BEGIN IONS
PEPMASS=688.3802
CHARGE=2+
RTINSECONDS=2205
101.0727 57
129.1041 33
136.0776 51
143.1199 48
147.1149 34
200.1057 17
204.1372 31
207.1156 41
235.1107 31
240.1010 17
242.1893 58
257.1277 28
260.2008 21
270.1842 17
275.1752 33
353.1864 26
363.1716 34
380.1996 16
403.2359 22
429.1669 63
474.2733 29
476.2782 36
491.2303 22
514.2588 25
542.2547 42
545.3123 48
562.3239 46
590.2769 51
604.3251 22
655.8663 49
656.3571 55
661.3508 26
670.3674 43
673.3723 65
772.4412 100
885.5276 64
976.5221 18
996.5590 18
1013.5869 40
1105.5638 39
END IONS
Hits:
1. YAQQLVQAAQAGK (0.99)
Modifications: none | Theoretical neutral mass: 1374.7256 Da | Explained intensity: 53% | Backbone bonds with an ion: 11 of 12 | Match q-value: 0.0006 | Observed mass: 1374.746 Da | Specificity: one end was not made by the enzyme | Order not shown by the fragments: Y1-A2
Interpreted peaks: imm. Q (101.07), y1-H2O (129.10), imm. Y (136.08), y1 (147.11), int. AQ (200.11), y2 (204.14), a2 (207.12), b2 (235.11), int. QQ (257.13), y3 (275.18), b3 (363.17), y4 (403.24), y5 (474.27), b4 (491.23), y6 (545.31), y7 (673.37), y8 (772.44), y9 (885.53), y10-NH3 (996.56), y10 (1013.59)

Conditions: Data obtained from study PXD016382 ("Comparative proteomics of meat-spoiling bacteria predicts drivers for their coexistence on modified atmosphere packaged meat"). The sample: material: bacterial cells; medium: meat simulation medium; time: exponential growth phase. The peptides result from digestion with trypsin. Spectra from Q Exactive HF-X, fragmentation method HCD.